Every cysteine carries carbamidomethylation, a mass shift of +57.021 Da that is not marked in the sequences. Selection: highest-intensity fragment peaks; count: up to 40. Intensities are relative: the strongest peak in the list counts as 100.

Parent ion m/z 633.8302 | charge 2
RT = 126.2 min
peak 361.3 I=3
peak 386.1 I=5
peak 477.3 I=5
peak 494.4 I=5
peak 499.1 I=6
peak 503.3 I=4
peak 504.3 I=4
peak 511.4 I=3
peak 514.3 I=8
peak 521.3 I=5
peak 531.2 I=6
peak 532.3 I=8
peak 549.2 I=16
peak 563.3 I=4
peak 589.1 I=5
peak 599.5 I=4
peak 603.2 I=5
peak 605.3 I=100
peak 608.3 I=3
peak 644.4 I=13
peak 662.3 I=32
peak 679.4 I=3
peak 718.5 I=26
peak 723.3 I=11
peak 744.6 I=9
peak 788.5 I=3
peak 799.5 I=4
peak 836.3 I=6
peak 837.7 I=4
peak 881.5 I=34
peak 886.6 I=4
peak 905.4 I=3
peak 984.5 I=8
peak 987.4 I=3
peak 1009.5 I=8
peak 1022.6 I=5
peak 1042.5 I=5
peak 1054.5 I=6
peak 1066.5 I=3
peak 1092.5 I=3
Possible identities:
1) SGIQYIPFGER: 0.99
Modifications: none
Molecular formula: C58H87N15O17
Error: +4.3 ppm
Measured neutral mass: 1265.646 Da
Peaks accounted for:
605.3 y5
881.5 y7
662.3 b6
718.5 y6
549.2 b5
644.4 b6-H2O
1009.5 y8
532.3 b5-NH3
531.2 b5-H2O
386.1 b4
521.3 a5
1092.5 b10

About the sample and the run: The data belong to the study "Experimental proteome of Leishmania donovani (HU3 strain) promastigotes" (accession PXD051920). Biological source: Leishmania donovani. Sample conditions: strain: HU3; material: promastigote cells; time: mid-logarithmic growth phase; medium: RPMI with 10% fetal bovine serum and hemin. Proteolysis: trypsin. Spectra were acquired on LTQ Orbitrap Velos. Fragment m/z values are accurate only to about 0.5.